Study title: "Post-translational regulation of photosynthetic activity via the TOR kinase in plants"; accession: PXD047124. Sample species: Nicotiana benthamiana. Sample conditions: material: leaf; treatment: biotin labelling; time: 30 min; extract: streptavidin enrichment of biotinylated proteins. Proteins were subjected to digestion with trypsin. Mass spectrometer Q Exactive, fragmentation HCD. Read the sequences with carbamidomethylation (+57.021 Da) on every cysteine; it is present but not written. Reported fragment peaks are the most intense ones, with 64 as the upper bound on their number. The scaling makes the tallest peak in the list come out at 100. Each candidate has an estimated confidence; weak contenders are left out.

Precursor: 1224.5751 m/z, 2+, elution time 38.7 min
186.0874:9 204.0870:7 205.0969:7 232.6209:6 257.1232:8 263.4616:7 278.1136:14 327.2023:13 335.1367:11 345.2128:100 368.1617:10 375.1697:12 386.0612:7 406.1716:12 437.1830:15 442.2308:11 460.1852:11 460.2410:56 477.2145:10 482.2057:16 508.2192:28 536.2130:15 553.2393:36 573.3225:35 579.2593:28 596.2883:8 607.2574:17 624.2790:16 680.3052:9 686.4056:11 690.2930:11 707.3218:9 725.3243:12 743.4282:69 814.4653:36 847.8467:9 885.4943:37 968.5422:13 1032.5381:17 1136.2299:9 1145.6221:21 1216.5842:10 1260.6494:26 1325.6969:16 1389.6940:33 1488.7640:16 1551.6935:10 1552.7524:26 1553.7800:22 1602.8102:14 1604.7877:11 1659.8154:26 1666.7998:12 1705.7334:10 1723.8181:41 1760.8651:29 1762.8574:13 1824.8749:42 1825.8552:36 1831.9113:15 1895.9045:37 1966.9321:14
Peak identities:
m/z 345.2128: y3 +PTK
m/z 460.2410: y4 +D
m/z 573.3225: y5 +I
m/z 686.4056: y6 +I
m/z 743.4282: y7 +G
m/z 814.4653: y8 +A
m/z 885.4943: y9 +A
m/z 1032.5381: y10 +M[Oxidation]
m/z 1145.6221: y11 +L
m/z 1260.6494: y12 +D
m/z 1389.6940: y13 +E
m/z 1552.7524: y14 +Y
m/z 1666.7998: y15 +N
m/z 1723.8181: y16 +G
m/z 1824.8749: y17 +T
m/z 1895.9045: y18 +A
m/z 1966.9321: y19 +A
m/z 205.0969: b2 +FG
m/z 368.1617: b3 +Y
m/z 482.2057: b4 +N
m/z 553.2393: b5 +A
m/z 624.2790: b6 +A
m/z 725.3243: b7 +T
m/z 327.2023: y3-H2O
m/z 442.2308: y4-H2O
m/z 968.5422: y10-CH4SO
m/z 1325.6969: y13-CH4SO
m/z 1488.7640: y14-CH4SO
m/z 1659.8154: y16-CH4SO
m/z 1760.8651: y17-CH4SO
m/z 1831.9113: y18-CH4SO
m/z 536.2130: b5-NH3
m/z 186.0874: internal NA
m/z 257.1232: internal NAA
m/z 278.1136: internal YN
m/z 335.1367: internal GYN
m/z 406.1716: internal GYNA
Peptide: FGYNAATGNYEDLM[Oxidation]AAGIIDPTK
Estimated confidence: confident
PTMs: oxidation on M14
Chemical formula: C108H162N26O37S
Theoretical neutral mass: 2447.1315 Da
Measured neutral mass: 2447.136 Da
Residues the ladder does not order: F1-G2, P21-K23